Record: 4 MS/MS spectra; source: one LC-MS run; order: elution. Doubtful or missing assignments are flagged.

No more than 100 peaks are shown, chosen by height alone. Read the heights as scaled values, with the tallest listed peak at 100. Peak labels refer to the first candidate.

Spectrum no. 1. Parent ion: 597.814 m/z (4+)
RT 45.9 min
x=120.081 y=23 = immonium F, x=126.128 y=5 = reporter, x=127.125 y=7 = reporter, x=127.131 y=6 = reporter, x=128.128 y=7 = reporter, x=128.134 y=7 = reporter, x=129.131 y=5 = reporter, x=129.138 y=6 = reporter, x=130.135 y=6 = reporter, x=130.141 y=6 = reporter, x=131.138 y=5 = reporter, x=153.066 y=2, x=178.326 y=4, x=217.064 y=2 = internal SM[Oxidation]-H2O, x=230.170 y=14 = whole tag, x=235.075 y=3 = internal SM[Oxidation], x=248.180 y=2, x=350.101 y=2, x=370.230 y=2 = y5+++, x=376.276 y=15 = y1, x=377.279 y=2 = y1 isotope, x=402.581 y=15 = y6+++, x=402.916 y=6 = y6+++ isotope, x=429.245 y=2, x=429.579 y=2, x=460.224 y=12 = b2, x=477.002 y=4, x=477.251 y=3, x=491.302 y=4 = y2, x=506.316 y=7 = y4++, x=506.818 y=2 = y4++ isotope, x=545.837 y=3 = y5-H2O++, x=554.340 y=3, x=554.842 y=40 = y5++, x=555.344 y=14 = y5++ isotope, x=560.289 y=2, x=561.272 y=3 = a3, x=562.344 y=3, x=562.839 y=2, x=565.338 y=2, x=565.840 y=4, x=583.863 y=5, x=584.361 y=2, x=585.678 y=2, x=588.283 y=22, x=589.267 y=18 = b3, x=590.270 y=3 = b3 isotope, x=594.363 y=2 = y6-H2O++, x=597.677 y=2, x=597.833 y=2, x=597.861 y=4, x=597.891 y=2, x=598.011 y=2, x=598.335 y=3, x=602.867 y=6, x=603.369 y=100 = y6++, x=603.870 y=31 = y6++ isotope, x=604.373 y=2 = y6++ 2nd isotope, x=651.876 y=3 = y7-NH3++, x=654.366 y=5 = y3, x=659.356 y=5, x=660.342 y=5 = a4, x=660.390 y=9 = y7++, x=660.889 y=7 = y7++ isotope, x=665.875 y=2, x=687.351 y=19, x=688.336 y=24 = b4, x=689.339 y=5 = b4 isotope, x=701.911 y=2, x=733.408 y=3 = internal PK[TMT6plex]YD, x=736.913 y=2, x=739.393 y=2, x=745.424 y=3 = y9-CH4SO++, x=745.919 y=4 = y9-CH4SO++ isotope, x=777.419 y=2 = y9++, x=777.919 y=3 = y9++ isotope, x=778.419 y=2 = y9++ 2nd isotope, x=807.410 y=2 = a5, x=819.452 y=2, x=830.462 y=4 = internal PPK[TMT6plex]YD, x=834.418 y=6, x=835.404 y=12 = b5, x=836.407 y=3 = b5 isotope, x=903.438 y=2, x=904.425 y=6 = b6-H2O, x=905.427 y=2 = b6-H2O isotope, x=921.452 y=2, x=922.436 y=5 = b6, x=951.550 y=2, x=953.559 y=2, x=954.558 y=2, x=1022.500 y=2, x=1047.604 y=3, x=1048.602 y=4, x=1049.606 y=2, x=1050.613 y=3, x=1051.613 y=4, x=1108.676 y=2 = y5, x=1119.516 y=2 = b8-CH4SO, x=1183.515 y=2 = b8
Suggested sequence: [TMT6plex]-DDQ[Deamidated]VFSM[Oxidation]NPPK[TMT6plex]YDK[TMT6plex] [fair] / [TMT6plex]-DDQVFSM[Oxidation]NPPK[TMT6plex]YDK[TMT6plex] at M+1 [speculative] / [TMT6plex]-DDQVFSM[Oxidation]N[Deamidated]PPK[TMT6plex]YDK[TMT6plex] [speculative]
Protein: Myosin-4 (Myh4, Q5SX39)

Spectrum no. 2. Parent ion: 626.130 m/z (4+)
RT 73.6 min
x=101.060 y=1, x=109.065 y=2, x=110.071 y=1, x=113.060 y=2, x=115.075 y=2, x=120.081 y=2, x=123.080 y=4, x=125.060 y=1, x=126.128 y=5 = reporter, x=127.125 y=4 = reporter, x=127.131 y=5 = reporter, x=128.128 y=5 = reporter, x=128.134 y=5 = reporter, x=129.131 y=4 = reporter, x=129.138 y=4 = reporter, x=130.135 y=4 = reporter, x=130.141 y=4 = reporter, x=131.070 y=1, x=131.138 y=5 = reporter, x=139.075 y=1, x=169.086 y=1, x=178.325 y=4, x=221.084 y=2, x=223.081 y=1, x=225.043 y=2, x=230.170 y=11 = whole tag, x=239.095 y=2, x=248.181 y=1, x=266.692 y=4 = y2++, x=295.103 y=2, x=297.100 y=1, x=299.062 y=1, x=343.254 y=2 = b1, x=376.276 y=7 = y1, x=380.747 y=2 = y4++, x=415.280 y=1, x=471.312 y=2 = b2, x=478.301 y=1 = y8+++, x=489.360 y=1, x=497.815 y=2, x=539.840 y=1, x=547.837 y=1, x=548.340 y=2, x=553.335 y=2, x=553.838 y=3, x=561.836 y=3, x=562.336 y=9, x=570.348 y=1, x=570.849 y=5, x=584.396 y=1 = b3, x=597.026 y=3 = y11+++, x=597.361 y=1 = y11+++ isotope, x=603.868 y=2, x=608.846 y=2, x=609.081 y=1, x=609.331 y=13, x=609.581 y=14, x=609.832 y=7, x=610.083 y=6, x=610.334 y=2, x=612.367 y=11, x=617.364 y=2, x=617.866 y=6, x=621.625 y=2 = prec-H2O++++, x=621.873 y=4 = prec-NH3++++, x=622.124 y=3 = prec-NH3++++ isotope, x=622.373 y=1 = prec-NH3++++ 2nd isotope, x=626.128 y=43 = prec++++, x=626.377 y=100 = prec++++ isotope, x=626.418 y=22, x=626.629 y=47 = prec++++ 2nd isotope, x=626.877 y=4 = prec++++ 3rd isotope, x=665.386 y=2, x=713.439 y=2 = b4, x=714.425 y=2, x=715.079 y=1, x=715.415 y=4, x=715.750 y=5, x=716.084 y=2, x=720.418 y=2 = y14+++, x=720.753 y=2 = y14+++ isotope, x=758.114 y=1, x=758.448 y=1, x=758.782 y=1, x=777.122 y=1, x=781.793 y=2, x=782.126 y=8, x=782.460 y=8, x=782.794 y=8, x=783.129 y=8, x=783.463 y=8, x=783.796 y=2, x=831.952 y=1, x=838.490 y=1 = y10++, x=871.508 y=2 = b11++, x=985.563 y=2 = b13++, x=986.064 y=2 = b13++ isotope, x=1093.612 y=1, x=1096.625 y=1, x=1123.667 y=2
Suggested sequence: [TMT6plex]-IQLELN[Deamidated]QVK[TMT6plex]SEIDRK[TMT6plex] [tentative] / [TMT6plex]-IQLELNQ[Deamidated]VK[TMT6plex]SEIDRK[TMT6plex] [speculative]

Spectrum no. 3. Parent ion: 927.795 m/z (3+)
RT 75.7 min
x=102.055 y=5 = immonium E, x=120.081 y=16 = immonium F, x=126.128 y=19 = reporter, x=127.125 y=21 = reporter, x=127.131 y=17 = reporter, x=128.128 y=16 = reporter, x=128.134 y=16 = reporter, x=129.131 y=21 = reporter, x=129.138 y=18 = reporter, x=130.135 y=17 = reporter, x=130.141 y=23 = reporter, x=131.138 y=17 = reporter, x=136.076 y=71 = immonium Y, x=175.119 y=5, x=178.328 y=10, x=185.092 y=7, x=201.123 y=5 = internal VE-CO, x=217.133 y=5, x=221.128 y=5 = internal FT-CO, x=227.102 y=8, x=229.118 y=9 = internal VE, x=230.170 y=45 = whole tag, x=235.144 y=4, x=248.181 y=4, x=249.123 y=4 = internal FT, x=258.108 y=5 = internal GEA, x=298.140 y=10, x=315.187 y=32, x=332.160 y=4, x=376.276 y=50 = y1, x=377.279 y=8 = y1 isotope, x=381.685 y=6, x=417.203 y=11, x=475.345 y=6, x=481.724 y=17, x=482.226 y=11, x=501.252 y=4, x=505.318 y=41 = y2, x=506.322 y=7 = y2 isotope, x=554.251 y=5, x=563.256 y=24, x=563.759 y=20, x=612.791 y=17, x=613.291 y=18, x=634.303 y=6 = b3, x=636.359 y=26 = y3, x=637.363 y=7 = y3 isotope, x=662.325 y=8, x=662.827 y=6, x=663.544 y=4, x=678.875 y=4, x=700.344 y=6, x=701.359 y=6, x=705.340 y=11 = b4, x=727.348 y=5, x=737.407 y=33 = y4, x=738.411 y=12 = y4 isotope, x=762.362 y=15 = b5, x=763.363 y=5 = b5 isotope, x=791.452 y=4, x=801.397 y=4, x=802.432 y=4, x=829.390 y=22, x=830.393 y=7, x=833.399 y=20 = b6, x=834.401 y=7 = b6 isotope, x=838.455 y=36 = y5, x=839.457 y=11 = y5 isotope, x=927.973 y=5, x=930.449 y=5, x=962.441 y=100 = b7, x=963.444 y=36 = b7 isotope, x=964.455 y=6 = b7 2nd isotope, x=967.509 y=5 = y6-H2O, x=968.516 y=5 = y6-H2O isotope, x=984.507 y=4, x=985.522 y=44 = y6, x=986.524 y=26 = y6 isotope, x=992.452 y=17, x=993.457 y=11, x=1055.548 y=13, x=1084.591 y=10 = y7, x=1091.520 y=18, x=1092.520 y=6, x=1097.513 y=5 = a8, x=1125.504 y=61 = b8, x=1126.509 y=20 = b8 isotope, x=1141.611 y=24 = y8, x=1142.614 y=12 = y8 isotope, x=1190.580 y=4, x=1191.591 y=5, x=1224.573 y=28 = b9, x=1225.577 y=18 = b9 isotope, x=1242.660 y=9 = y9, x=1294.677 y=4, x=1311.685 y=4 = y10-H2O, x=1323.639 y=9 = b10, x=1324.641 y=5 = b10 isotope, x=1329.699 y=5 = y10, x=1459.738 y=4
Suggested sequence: [TMT6plex]-W[Dioxidation]GEAGAEYVVESTGVFTTMEK[TMT6plex] [good]
Mods: a TMT 6/10/11-plex tag on the N-terminus, dioxidation on W1 and a TMT 6/10/11-plex tag on K21
Elemental formula: C118[13C]8H191N25[15N]2O41S
Bonds covered: 18 of 20

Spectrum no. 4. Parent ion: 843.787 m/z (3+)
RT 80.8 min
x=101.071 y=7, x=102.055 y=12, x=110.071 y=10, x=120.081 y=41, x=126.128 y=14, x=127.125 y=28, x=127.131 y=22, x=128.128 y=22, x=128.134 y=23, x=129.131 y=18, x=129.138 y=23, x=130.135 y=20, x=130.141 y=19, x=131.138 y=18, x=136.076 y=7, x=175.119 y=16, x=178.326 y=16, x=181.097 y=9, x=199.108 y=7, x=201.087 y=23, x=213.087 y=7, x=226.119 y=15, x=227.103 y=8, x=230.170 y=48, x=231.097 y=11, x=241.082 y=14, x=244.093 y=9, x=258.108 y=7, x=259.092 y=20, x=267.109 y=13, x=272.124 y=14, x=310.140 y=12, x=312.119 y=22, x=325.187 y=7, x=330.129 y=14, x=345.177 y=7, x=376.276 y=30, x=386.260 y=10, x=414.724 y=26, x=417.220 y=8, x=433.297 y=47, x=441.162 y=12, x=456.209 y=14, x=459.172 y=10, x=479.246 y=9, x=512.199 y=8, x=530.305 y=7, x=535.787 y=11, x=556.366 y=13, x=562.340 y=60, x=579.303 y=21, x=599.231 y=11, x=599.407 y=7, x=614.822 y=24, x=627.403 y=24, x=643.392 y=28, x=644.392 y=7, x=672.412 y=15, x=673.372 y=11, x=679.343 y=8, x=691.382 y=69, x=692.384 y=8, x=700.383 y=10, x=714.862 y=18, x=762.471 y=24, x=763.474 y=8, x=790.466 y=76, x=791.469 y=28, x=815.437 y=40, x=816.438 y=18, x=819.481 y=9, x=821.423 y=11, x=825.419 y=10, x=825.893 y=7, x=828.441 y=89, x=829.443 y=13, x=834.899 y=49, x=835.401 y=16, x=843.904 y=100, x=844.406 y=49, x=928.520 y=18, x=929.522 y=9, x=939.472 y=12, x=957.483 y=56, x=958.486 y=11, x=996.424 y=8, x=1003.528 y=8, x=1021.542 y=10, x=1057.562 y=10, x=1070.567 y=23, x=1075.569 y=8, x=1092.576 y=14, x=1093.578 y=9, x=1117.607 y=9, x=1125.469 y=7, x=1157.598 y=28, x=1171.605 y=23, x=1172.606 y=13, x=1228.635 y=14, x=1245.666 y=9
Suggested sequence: none found

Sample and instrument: The biological source of the sample is Mus musculus. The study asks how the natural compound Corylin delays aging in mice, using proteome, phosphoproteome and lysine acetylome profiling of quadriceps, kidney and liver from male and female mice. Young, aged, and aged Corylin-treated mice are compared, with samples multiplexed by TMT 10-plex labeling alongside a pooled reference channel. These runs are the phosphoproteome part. Sample details: strain: C57BL/6J; material: quadriceps muscle; extract: TiO2 phosphopeptide enrichment (acetyl-lysine flow-through); sex: male; mixed groups: young, aged, aged + Corylin, pooled reference. Enzymatic digestion was performed using trypsin. Analysis was carried out on Orbitrap Fusion Lumos.